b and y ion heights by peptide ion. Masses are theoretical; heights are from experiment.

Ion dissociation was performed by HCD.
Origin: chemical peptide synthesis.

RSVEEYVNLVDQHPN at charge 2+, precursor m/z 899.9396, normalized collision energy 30
133.061: 2 = y1
230.114: 100 = y2
367.172: 23 = y3
432.217: 3 = b7²⁺
472.251: 26 = b4
489.238: 11 = b8²⁺
495.231: 20 = y4
545.780: 19 = b9²⁺
595.314: 7 = b10²⁺
601.294: 10 = b5
610.258: 12 = y5
652.828: 3 = b11²⁺
709.326: 6 = y6
764.357: 12 = b6
785.386: 55 = b13²⁺
822.410: 2 = y7
833.913: 8 = b14²⁺
863.426: 20 = b7
936.453: 5 = y8
977.469: 19 = b8
1035.522: 2 = y9
1090.553: 17 = b9
1189.621: 17 = b10
1304.648: 59 = b11
1432.707: 55 = b12
1569.766: 18 = b13

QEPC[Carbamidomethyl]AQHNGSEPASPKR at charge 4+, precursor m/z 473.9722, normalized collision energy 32
175.119: 24 = y1
200.637: 16 = y3²⁺
244.153: 14 = y4²⁺
258.108: 13 = b2
303.214: 5 = y2
328.198: 84 = y6²⁺
392.719: 2 = y7²⁺
393.867: 8 = y11³⁺
400.267: 54 = y3
436.235: 1 = y8²⁺
460.232: 8 = y13³⁺
464.746: 10 = y9²⁺
487.299: 62 = y4
513.576: 9 = y14³⁺
515.192: 1 = b4
521.767: 11 = y10²⁺
545.927: 41 = y15³⁺
558.336: 35 = y5
590.297: 18 = y11²⁺
619.746: 2 = b11²⁺
654.326: 2 = y12²⁺
655.389: 100 = y6
668.273: 2 = b12²⁺
689.845: 10 = y13²⁺
769.860: 17 = y14²⁺
784.431: 8 = y7
871.463: 6 = y8
928.485: 9 = y9
1042.528: 6 = y10
1179.587: 1 = y11

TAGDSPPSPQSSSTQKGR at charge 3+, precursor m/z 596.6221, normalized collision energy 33
173.092: 23 = b2
230.114: 4 = b3
345.140: 6 = b4
432.173: 2 = b5
538.278: 17 = y10²⁺
581.794: 4 = y11²⁺
630.321: 20 = y12²⁺
678.847: 100 = y13²⁺
722.363: 23 = y14²⁺
763.406: 4 = y7
779.876: 4 = y15²⁺
808.387: 24 = y16²⁺
850.438: 5 = y8
1075.549: 12 = y10
1259.634: 8 = y12

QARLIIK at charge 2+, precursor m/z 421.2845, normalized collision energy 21
147.113: 58 = y1
260.197: 21 = y2
291.690: 11 = b5²⁺
348.232: 9 = b6²⁺
469.288: 3 = b4
582.372: 55 = b5
695.456: 100 = b6

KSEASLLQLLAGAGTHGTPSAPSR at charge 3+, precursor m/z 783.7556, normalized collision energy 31
175.119: 14 = y1
216.134: 83 = b2
359.204: 25 = y3
416.214: 5 = b4
430.241: 6 = y4
485.782: 5 = b9²⁺
503.246: 22 = b5
505.754: 7 = y10²⁺
517.273: 4 = y5
534.265: 14 = y11²⁺
569.784: 8 = y12²⁺
598.294: 48 = y13²⁺
614.326: 77 = y6
616.330: 46 = b6
633.813: 54 = y14²⁺
690.355: 54 = y15²⁺
715.373: 16 = y7
729.414: 26 = b7
746.897: 65 = y16²⁺
772.395: 69 = y8
789.436: 11 = b16²⁺
810.926: 63 = y17²⁺
857.473: 23 = b8
867.468: 83 = y18²⁺
868.471: 27 = b18²⁺
909.454: 28 = y9
924.010: 45 = y19²⁺
960.513: 11 = b20²⁺
970.557: 16 = b9
1010.501: 10 = y10
1067.566: 100 = y22²⁺
1083.641: 10 = b10
1138.560: 11 = y12
1195.581: 40 = y13
1266.619: 34 = y14
1379.703: 18 = y15
1492.787: 7 = y16

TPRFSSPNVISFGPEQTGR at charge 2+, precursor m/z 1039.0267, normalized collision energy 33
175.119: 50 = y1
199.108: 12 = b2
355.209: 21 = b3
461.247: 100 = y4
676.341: 22 = b6
687.342: 13 = y6
744.363: 74 = y7
744.876: 15 = y14²⁺
891.432: 41 = y8
939.977: 66 = y17²⁺
978.464: 88 = y9
986.505: 22 = b9
988.503: 57 = y18²⁺
1091.548: 45 = y10
1099.589: 51 = b10
1186.621: 19 = b11
1190.616: 14 = y11
1333.690: 15 = b12
1390.711: 22 = b13
1401.712: 87 = y13
1488.744: 22 = y14
1575.776: 19 = y15

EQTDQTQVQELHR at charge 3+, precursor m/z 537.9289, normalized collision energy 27
175.119: 11 = y1
258.108: 9 = b2
277.656: 2 = y4²⁺
312.178: 12 = y2
341.685: 6 = y5²⁺
391.219: 7 = y6²⁺
425.262: 8 = y3
455.249: 8 = y7²⁺
474.183: 1 = b4
505.773: 41 = y8²⁺
554.305: 21 = y4
569.802: 27 = y9²⁺
627.315: 48 = y10²⁺
677.839: 100 = y11²⁺
682.363: 36 = y5
781.432: 25 = y6
831.348: 1 = b7
909.490: 9 = y7
1010.538: 6 = y8

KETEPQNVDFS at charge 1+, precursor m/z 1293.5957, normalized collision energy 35
253.118: 2 = y2
258.145: 14 = b2
359.193: 7 = b3
368.145: 3 = y3
488.235: 41 = b4
581.257: 7 = y5
585.288: 6 = b5
709.315: 3 = y6
713.346: 32 = b6
806.368: 100 = y7
827.389: 23 = b7
926.458: 33 = b8
935.411: 2 = y8
1036.458: 2 = y9
1041.485: 32 = b9
1188.553: 12 = b10

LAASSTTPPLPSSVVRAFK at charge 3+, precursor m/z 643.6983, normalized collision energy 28
147.113: 4 = y1
185.128: 36 = b2
256.166: 14 = b3
261.163: 1 = y4²⁺
343.198: 5 = b4
495.790: 11 = y9²⁺
531.277: 1 = b6
600.859: 3 = y11²⁺
620.388: 2 = y5
649.385: 100 = y12²⁺
699.909: 20 = y13²⁺
750.433: 13 = y14²⁺
793.949: 20 = y15²⁺
837.465: 26 = y16²⁺
872.983: 31 = y17²⁺
908.502: 7 = y18²⁺
990.573: 12 = y9
1200.710: 4 = y11
1297.763: 7 = y12